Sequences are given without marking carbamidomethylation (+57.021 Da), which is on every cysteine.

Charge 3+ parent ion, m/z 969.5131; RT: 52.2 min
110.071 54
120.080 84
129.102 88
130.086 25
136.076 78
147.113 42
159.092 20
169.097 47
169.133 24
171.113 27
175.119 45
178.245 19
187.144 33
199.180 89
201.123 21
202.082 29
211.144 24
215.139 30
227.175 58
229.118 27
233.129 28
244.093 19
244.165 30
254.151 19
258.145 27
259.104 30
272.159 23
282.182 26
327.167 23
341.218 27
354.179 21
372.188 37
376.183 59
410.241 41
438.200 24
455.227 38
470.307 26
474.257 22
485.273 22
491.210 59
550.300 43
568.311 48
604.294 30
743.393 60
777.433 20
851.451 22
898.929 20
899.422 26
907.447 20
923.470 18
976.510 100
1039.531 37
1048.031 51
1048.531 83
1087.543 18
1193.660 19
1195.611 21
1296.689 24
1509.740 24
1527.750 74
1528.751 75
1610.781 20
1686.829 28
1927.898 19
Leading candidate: IINSGLTIPALQGTPYYQPFKLN[+0.9840]GGDK (90%)
Theoretical neutral mass: 2905.5226 Da; Error: -1.7 ppm; Intensity explained: 69%; Precursor neutral mass: 2905.517 Da; Order not shown by the fragments: S4-G5, L6-I8, P9-L11, Q12-T14, P15-Q18, P19-K21, G24-D26
Peak annotations:
110.071 54 ?
120.080 84 imm F
129.102 88 y1-H2O
130.086 25 y1-NH3
136.076 78 imm Y
147.113 42 y1
159.092 20 ?
169.097 47 internal-PA
169.133 24 ?
171.113 27 internal-GL
175.119 45 ?
178.245 19 ?
187.144 33 internal-LT-CO
199.180 89 a2
201.123 21 internal-LN[+0.9840]-CO
202.082 29 internal-NS
211.144 24 internal-IP
215.139 30 internal-LT
227.175 58 b2
229.118 27 internal-LN[+0.9840]
233.129 28 ?
244.093 19 ?
244.165 30 ?
254.151 19 internal-GLT-H2O
258.145 27 internal-SGL
259.104 30 internal-NSG
272.159 23 internal-GLT
282.182 26 internal-IPA
327.167 23 ?
341.218 27 b3
354.179 21 ?
372.188 37 internal-INSG
376.183 59 y4
410.241 41 b4-H2O
438.200 24 ?
455.227 38 ?
470.307 26 ?
474.257 22 ?
485.273 22 b5
491.210 59 y5
550.300 43 ?
568.311 48 internal-PALQGT
604.294 30 y6
743.393 60 ?
777.433 20 ?
851.451 22 ?
898.929 20 y16-NH3^2
899.422 26 ?
907.447 20 y16^2
923.470 18 ?
976.510 100 y9
1039.531 37 ?
1048.031 51 y19^2
1048.531 83 y19^2 iso1
1087.543 18 y10-NH3
1193.660 19 ?
1195.611 21 ?
1296.689 24 ?
1509.740 24 y13-H2O
1527.750 74 y13
1528.751 75 y13 iso1
1610.781 20 y14-H2O
1686.829 28 ?
1927.898 19 ?

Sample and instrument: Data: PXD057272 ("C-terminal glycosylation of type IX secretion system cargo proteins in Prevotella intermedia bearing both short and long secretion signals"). Source species: Prevotella intermedia ATCC 25611 = DSM 20706. Recorded for this sample: strain: ATCC 25611; medium: brain-heart infusion and tryptic soy broth with hemin, vitamin K and cysteine; time: 24 h growth. The digest was prepared with trypsin. Instrument: Orbitrap Fusion Lumos.